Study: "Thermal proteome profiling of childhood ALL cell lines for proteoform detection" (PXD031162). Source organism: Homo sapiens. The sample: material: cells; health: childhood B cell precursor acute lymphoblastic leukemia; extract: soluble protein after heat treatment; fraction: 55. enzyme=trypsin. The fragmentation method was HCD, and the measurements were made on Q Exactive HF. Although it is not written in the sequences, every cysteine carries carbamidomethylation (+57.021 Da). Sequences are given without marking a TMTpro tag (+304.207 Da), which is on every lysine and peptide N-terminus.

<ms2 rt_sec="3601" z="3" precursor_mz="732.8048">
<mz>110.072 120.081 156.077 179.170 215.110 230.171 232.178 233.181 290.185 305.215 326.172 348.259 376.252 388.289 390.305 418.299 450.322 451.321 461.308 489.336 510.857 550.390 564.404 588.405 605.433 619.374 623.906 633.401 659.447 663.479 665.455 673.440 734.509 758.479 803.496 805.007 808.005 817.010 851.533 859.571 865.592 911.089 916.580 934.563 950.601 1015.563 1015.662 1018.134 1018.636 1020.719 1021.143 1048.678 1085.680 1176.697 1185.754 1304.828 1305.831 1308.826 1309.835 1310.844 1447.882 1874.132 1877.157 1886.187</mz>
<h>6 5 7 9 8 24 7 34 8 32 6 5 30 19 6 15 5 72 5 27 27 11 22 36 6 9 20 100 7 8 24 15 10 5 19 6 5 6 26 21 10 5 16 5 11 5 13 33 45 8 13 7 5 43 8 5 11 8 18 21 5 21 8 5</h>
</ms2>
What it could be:
  ALVKPEVWTLK, secure
Formula: C86[13C]21H177N17[15N]6O24; Error: +2.8 ppm; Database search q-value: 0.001; Organism: Homo sapiens; Observed mass: 2195.393 Da; Peptide ends: one end was not made by the enzyme; Order not fixed by the main ion series: P5-E6
Assigned peaks: 305.215 -> intact tag, 326.172 -> int. PEV, 348.259 -> a1+, 376.252 -> b1+, 451.321 -> y1+, 489.336 -> b2+, 510.857 -> b4++, 564.404 -> y2+, 588.405 -> b3+, 623.906 -> b6++, 665.455 -> y3+, 673.440 -> b7++, 758.479 -> int. VKPE, 805.007 -> y8++, 808.005 -> b9-H2O++, 817.010 -> b9++, 851.533 -> y4+, 911.089 -> y10++, 950.601 -> y5+, 1176.697 -> y7+